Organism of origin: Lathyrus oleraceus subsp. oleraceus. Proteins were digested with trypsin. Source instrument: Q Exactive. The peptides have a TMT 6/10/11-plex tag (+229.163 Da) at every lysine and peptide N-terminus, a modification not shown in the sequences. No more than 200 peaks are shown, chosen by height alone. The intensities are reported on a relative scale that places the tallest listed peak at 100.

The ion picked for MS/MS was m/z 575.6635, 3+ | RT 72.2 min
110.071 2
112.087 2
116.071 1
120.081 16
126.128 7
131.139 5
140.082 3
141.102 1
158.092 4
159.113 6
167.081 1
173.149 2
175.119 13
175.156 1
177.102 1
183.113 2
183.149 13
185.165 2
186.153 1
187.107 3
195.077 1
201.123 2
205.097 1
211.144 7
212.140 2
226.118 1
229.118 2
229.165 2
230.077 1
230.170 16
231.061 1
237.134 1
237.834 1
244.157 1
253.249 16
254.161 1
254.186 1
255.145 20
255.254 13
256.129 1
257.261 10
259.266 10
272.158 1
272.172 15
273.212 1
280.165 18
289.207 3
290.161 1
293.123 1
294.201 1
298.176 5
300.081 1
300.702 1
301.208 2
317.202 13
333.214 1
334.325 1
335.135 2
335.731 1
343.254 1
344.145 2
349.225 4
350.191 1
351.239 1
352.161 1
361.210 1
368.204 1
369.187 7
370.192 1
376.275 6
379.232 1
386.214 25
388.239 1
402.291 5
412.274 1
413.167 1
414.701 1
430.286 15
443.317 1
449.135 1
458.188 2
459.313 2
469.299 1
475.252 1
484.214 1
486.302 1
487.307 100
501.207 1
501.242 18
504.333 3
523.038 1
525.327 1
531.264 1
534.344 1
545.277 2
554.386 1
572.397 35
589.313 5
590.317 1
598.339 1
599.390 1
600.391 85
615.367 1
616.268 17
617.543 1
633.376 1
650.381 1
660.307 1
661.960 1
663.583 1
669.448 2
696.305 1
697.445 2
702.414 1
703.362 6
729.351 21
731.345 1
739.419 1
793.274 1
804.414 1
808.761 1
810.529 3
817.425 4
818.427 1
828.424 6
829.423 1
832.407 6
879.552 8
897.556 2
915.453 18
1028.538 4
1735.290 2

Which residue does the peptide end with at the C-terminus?
Arginine, written R.

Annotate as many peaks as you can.
imm R-NH3 at 112.087 | tag reporter at 126.128 | tag reporter at 131.139 | y1-NH3 at 158.092 | internal-SV-CO at 159.113 | y1 at 175.119 | internal-LS-H2O at 183.113 | internal-IP-CO at 183.149 | internal-SV at 187.107 | internal-LS at 201.123 | internal-IP at 211.144 | internal-LD at 229.118 | internal-DN at 230.077 | intact tag at 230.170 | internal-DD at 231.061 | y2-H2O at 254.161 | y2-NH3 at 255.145 | y2 at 272.172 | internal-PLS-H2O at 280.165 | a1 at 289.207 | internal-PLS at 298.176 | b1 at 317.202 | internal-LDD at 344.145 | y3-H2O at 368.204 | y3-NH3 at 369.187 | y3-NH3 isotope at 370.192 | y3 at 386.214 | a2 at 402.291 | b2-H2O at 412.274 | b2 at 430.286 | internal-LDDN at 458.188 | a3 at 459.313 | b3-H2O at 469.299 | y4-NH3 at 484.214 | b3 at 487.307 | y4 at 501.242 | a4 at 572.397 | b4 at 600.391 | y5 at 616.268 | a5 at 669.448 | b5 at 697.445 | y6 at 729.351 | b6 at 810.529 | y7 at 828.424 | y7 isotope at 829.423 | b7-H2O at 879.552 | b7 at 897.556 | y8 at 915.453 | y9 at 1028.538

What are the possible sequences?
SLGIPLSVLDDNPR
Confidence in the match: 99%

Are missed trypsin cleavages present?
Missed cleavages: none.

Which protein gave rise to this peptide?
ribose-5-phosphate isomerase (KIW84_030372, A0A9D4XP55, Pisum sativum), residues 123 to 136; it is shared, with other genes numbering 1.

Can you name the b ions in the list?
b1, b2, b3, b4, b5, b6 and b7.

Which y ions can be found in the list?
y1, y2, y3, y4, y5, y6, y7, y8 and y9.